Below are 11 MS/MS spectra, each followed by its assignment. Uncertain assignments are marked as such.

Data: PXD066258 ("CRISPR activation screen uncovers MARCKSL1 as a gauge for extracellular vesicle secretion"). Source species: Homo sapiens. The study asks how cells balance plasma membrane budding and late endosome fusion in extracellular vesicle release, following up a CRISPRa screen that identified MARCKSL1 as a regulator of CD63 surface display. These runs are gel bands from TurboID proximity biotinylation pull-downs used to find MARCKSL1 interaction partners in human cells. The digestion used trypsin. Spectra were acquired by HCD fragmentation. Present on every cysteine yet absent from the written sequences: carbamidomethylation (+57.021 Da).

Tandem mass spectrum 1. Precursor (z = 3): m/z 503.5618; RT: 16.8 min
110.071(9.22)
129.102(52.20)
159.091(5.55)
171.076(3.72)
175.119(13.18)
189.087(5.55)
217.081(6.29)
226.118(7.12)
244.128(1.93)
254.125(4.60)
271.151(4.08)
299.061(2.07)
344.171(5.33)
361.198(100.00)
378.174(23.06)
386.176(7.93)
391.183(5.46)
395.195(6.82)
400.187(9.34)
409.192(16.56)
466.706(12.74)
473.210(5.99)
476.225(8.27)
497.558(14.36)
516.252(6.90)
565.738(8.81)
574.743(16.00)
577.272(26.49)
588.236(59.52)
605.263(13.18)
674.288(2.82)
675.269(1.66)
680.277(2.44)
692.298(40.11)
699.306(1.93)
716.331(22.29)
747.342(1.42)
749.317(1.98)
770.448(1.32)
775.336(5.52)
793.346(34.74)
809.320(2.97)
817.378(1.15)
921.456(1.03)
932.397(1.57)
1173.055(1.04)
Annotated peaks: 361.198 (y2), 588.236 (b5), 692.298 (y5), 793.346 (y6), 577.272 (y4), 716.331 (b6), 409.192 (b7++), 574.743 (b10++), 497.558 (parent-H2O+++), 175.119 (y1), 466.706 (b8++), 400.187 (b7-H2O++), 565.738 (b10-H2O++), 476.225 (y3), 386.176 (b3), 217.081 (internal-TD), 473.210 (b4), 189.087 (internal-TD-CO), 159.091 (immonium W), 775.336 (y6-H2O), 344.171 (y2-NH3), 254.125 (b2-NH3), 271.151 (b2), 674.288 (y5-H2O), 699.306 (b6-NH3), 244.128 (internal-DK), 675.269 (y5-NH3), 932.397 (b8), 817.378 (b7)
Best hit: NRDSDKTDTDWR
Conf.: confident

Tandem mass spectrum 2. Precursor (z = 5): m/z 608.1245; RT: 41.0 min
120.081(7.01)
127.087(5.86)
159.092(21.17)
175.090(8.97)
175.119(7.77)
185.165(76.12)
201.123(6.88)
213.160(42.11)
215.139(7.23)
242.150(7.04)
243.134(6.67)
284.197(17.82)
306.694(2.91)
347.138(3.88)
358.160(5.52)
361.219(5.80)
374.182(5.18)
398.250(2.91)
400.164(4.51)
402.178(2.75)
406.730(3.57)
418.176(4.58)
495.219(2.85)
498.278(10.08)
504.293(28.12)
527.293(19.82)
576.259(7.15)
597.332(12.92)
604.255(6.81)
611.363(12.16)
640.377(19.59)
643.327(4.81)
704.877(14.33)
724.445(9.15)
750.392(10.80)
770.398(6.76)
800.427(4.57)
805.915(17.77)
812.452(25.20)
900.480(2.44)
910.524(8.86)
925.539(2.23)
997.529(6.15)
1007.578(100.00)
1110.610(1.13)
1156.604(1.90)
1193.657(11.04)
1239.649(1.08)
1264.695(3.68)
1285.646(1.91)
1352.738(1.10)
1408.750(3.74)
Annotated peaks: 812.452 (y6), 527.293 (b4), 640.377 (b5), 750.392 (y12++), 175.119 (y1), 120.081 (immonium F), 997.529 (b8), 127.087 (b2-NH3++), 643.327 (y10++), 406.730 (y6++), 398.250 (b3), 925.539 (y7), 1285.646 (y10), 1156.604 (y9), 1110.610 (b9), 1239.649 (b10)
Best hit: RIQEIIEDLEAQVTLECAIPQKFHR
Conf.: confident

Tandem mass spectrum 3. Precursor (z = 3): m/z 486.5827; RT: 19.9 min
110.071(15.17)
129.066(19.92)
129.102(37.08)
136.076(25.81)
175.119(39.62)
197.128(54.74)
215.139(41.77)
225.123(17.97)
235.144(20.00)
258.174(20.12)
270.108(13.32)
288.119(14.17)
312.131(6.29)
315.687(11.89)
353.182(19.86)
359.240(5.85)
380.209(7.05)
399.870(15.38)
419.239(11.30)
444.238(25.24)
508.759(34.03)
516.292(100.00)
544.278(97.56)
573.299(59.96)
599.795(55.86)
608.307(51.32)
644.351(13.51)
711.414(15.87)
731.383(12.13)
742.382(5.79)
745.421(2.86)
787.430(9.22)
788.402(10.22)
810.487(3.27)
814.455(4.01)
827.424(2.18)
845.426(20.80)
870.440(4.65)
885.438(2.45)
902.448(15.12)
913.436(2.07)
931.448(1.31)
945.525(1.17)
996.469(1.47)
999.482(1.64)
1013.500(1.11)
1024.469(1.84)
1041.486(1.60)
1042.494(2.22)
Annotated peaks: 544.278 (y9++), 599.795 (y10-NH3++), 608.307 (y10++), 215.139 (a2), 175.119 (y1), 508.759 (y8++), 444.238 (y7++), 258.174 (y4++), 353.182 (b3-H2O), 225.123 (b2-H2O), 315.687 (y5++), 380.209 (y6++), 359.240 (y3), 742.382 (y6-NH3), 870.440 (y7-NH3), 999.482 (y8-NH3)
Best hit: ELQAEQEDRALR
Conf.: confident

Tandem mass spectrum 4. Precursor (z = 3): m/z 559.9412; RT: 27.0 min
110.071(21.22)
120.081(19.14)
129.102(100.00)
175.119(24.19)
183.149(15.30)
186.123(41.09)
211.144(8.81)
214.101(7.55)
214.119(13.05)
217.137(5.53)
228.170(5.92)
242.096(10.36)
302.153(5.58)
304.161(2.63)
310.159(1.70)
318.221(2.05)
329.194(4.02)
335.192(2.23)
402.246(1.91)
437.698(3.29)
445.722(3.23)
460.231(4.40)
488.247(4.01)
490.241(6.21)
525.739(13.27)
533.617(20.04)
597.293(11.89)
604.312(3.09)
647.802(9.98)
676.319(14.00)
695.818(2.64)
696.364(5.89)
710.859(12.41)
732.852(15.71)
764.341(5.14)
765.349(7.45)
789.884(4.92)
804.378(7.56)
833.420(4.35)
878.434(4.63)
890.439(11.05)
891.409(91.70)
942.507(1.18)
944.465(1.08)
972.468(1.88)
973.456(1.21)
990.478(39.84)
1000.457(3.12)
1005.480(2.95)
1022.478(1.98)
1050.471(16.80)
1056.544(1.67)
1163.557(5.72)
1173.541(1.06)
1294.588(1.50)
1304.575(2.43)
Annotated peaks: 186.123 (a2), 175.119 (y1), 110.071 (immonium H), 1050.471 (y9), 732.852 (y13++), 525.739 (y9++), 214.119 (b2), 597.293 (y5), 890.439 (y8), 647.802 (y11++), 696.364 (y6), 1163.557 (y10), 302.153 (internal-GLM), 460.231 (y4), 833.420 (y7), 329.194 (y3), 445.722 (y8++), 1294.588 (y11)
Best hit: NVGLMICGHVHMGPR
Conf.: confident

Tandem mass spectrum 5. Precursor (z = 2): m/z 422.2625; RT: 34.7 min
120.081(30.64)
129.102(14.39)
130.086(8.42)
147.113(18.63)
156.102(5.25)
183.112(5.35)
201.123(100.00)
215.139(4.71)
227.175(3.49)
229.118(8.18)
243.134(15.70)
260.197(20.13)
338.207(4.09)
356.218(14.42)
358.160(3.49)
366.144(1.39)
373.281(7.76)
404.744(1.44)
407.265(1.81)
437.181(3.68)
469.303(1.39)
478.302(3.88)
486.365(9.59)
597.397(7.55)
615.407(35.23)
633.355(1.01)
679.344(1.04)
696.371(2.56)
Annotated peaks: 201.123 (a2), 615.407 (y5), 260.197 (y2), 147.113 (y1), 243.134 (internal-IE), 356.218 (internal-IEL), 129.102 (y1-H2O), 486.365 (y4), 130.086 (y1-NH3), 229.118 (b2), 373.281 (y3), 597.397 (y5-H2O), 215.139 (internal-IE-CO), 338.207 (internal-IEL-H2O), 227.175 (internal-LL), 358.160 (b3), 469.303 (internal-IELL)
Best hit: DIELLLK
Conf.: confident

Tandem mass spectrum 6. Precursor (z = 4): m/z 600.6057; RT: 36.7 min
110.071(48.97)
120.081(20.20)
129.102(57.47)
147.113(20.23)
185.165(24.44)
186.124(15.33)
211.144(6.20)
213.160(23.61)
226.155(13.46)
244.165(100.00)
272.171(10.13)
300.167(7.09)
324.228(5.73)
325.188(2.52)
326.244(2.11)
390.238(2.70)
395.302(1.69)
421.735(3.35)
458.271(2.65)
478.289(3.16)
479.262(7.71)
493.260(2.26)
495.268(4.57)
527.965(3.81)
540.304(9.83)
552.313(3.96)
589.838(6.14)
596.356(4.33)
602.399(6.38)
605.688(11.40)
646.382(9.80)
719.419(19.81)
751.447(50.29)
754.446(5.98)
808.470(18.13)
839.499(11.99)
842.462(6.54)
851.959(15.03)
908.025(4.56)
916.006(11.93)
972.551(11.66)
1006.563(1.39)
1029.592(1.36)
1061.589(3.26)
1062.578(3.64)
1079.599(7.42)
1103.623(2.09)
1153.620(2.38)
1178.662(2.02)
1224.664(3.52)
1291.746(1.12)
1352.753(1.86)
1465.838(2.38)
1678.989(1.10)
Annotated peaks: 244.165 (y2), 129.102 (y1-H2O), 110.071 (immonium H), 185.165 (a2), 213.160 (b2), 147.113 (y1), 719.419 (b20+++), 226.155 (y2-H2O), 839.499 (b16++), 605.688 (b17+++), 479.262 (internal-HIID), 754.446 (b14++), 908.025 (b17++), 326.244 (b3)
Best hit: VLLKALERLEGVEGVAHIIDPK
Conf.: probable

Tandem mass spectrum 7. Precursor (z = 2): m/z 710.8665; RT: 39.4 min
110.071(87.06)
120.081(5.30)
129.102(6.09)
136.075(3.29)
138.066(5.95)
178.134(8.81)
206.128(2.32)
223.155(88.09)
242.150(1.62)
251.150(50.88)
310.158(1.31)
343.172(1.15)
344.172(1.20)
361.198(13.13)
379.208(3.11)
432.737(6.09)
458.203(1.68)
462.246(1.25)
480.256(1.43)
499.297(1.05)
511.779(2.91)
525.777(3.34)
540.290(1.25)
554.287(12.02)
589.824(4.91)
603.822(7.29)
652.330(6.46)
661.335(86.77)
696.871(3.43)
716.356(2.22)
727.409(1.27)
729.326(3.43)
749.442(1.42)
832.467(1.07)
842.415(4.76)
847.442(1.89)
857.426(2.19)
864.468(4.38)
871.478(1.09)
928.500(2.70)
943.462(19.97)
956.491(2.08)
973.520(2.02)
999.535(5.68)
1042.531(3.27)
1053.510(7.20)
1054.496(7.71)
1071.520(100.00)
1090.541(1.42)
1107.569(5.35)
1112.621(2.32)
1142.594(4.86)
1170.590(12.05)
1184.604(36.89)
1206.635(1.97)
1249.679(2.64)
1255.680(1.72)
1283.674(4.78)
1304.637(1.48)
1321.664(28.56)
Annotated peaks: 223.155 (a2), 110.071 (immonium H), 251.150 (b2), 361.198 (b3-H2O), 1170.590 (y11), 1283.674 (y12), 1042.531 (y10), 379.208 (b3), 1090.541 (b10)
Best hit: HLQPHDAPGHGVR
Conf.: likely

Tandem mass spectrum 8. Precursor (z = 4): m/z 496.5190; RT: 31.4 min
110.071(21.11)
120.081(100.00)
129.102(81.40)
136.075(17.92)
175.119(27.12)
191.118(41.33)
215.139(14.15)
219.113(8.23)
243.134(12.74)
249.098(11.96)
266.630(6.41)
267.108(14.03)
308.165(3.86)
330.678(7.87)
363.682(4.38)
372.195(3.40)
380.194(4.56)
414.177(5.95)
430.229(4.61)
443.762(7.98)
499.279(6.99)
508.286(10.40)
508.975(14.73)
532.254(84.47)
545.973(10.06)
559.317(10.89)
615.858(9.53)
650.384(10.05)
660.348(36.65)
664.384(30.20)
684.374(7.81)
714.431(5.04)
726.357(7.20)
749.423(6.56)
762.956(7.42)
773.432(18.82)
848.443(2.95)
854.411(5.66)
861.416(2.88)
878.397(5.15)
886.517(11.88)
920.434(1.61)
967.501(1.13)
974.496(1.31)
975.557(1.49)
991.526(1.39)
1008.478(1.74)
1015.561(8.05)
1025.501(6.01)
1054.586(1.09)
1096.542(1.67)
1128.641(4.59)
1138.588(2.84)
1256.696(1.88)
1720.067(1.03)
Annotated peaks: 120.081 (immonium F), 532.254 (y4), 191.118 (a2), 660.348 (y5), 175.119 (y1), 110.071 (immonium H), 773.432 (y6), 215.139 (internal-LE-CO), 267.108 (internal-EH), 243.134 (internal-LE), 249.098 (internal-EH-H2O), 886.517 (y7), 508.286 (y8++), 219.113 (b2), 1015.561 (y8), 443.762 (y7++), 330.678 (y5++), 684.374 (y11-NH3++), 726.357 (b6), 499.279 (y8-H2O++), 749.423 (y12++), 266.630 (y4++), 414.177 (internal-FEH), 854.411 (b7), 1128.641 (y9), 380.194 (internal-EHL), 363.682 (b6++), 1256.696 (y10), 1096.542 (b9), 991.526 (parent++), 967.501 (b8)
Best hit: AFEHLQQLELIKPMER selected as M+1
Conf.: probable

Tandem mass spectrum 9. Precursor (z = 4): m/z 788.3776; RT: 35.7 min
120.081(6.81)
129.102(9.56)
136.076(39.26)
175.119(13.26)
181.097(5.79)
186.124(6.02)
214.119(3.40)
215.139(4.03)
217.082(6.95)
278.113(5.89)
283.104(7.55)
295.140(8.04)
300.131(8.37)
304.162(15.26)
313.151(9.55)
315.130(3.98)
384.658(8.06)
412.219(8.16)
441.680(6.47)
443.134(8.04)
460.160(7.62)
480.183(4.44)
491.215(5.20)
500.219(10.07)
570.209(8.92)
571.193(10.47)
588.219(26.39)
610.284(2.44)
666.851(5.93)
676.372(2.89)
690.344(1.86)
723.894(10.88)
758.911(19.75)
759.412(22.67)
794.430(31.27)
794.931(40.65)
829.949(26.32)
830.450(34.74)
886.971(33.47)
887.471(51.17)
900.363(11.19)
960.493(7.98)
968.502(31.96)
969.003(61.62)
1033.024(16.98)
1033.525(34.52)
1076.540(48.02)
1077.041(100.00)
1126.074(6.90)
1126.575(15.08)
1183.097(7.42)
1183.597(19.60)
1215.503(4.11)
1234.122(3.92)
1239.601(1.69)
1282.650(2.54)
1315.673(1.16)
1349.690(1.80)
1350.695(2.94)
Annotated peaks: 1077.041 (y18++ 13C), 969.003 (y16++ 13C), 887.471 (y15++ 13C), 1076.540 (y18++), 794.931 (y13++ 13C), 136.076 (immonium Y), 830.450 (y14++ 13C), 1033.525 (y17++ 13C), 886.971 (y15++), 968.502 (y16++), 794.430 (y13++), 588.219 (b5), 829.949 (y14++), 759.412 (y12++ 13C), 758.911 (y12++), 1183.597 (y20++ 13C), 1033.024 (y17++), 304.162 (y2), 1126.575 (y19++ 13C), 175.119 (y1), 900.363 (b8), 571.193 (b5-NH3), 313.151 (internal-PTN), 570.209 (b5-H2O), 300.131 (b3), 412.219 (internal-PTNV), 295.140 (internal-PTN-H2O), 443.134 (b4-NH3), 460.160 (b4), 283.104 (b3-NH3), 1183.097 (y20++), 217.082 (internal-SE), 1126.074 (y19++), 186.124 (internal-NV-CO), 666.851 (y10++), 278.113 (internal-YN), 1215.503 (b11), 214.119 (internal-NV), 690.344 (y5), 1315.673 (y10-NH3)
Best hit: QGNCQPTNVSEYNAAALMELLREKEER
Conf.: confident

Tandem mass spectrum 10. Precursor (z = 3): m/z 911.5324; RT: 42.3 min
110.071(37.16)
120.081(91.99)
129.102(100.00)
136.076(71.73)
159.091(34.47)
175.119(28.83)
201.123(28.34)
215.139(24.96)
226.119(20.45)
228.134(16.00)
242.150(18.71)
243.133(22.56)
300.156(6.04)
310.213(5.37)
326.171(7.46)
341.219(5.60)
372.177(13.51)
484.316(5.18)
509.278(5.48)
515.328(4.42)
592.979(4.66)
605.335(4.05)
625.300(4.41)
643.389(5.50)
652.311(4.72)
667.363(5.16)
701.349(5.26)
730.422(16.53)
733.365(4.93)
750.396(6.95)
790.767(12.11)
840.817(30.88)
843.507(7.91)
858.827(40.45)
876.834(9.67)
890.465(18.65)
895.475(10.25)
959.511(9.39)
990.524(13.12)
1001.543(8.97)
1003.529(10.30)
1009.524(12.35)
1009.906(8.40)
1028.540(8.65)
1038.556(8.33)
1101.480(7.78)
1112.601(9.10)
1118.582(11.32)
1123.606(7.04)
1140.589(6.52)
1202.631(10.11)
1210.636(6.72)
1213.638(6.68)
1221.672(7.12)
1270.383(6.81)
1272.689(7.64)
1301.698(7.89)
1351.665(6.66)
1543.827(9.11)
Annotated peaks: 175.119 (y1), 215.139 (a2), 243.133 (b2), 730.422 (y6), 372.177 (b3), 1009.524 (b10), 895.475 (b8), 843.507 (y7), 1221.672 (b12), 643.389 (y5), 515.328 (y4)
Best hit: LEELPAELGGLVLLTDLLLSQNLLR
Conf.: probable

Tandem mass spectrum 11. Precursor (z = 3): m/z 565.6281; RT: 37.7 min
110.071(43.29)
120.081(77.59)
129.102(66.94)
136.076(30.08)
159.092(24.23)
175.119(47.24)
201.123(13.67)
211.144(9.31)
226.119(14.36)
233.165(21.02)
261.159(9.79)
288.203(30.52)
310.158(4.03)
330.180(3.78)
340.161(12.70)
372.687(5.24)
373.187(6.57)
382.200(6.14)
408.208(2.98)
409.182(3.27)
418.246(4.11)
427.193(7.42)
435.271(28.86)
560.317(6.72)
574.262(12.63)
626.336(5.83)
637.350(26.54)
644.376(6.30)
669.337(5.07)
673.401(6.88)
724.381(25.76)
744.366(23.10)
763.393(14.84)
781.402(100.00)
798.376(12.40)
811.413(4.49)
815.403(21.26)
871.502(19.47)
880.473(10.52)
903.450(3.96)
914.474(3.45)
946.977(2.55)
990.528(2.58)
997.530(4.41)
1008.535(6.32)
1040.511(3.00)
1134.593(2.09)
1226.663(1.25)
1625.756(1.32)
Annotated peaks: 781.402 (y7), 120.081 (immonium F), 175.119 (y1), 288.203 (y2), 435.271 (y3), 637.350 (y5), 724.381 (y6), 744.366 (b7), 815.403 (b8), 233.165 (internal-FL-CO), 763.393 (y7-H2O), 226.119 (internal-PQ), 201.123 (internal-SI), 340.161 (internal-PQN), 574.262 (b5), 798.376 (b8-NH3), 880.473 (y8), 261.159 (internal-FL), 427.193 (internal-PQNS), 373.187 (b3), 1008.535 (y10), 382.200 (y7-H2O++), 669.337 (b6-H2O), 418.246 (y3-NH3), 914.474 (b9), 1040.511 (b11-H2O), 990.528 (y10-H2O)
Best hit: FPQNSIGAVGSAMFLR
Conf.: confident